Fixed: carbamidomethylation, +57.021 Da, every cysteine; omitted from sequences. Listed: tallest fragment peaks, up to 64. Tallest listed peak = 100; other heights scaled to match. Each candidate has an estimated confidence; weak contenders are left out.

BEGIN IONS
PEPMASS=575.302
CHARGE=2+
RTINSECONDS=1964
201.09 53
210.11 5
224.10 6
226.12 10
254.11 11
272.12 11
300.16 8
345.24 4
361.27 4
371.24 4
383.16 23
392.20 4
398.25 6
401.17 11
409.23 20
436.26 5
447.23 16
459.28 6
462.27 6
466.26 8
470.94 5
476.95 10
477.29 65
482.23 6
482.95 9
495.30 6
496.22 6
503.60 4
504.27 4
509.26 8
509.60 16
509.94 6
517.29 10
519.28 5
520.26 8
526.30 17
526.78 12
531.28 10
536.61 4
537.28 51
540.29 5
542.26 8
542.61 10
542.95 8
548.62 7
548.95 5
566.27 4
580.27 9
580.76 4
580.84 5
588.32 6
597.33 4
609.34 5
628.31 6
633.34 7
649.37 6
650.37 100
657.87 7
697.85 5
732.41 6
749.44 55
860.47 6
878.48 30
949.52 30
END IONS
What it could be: {"EAAEVLQNNR(+6.02)": "very high, 99%"}
Modifications: a heavy SILAC label on R10
Share of listed intensity explained: 54%
Bond coverage: 6 of 9
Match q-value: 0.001
Precursor neutral mass: 1148.589 Da
Residues whose order the peaks leave open: E1-A2, N8-R10
Fragment matches: y5 at 650.37, y6 at 749.44, b2 at 201.09, y4 at 537.28, y8 at 949.52, y7 at 878.48, b4-18 at 383.16, y3 at 409.23, b4 at 401.17, b3 at 272.12, b3-18 at 254.11, y4-17 at 520.26, y8-18(2+) at 466.26, y5-17 at 633.34, y6-17 at 732.41, b5-18 at 482.23, y7-18 at 860.47, y3-17 at 392.20

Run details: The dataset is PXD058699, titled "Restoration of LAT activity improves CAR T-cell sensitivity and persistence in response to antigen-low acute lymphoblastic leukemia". This one is from Homo sapiens. Conditions of this sample: strain: Jurkat (CD22BBz CAR clone) co-incubated with NALM6; material: cells; time: 15 min co-incubation; extract: phosphopeptides (TiO2 and Fe-NTA enrichment); fraction: high pH fraction 11. Digestion of the proteins employed trypsin. Instrument used: Q Exactive HF-X. Fragmentation used: HCD.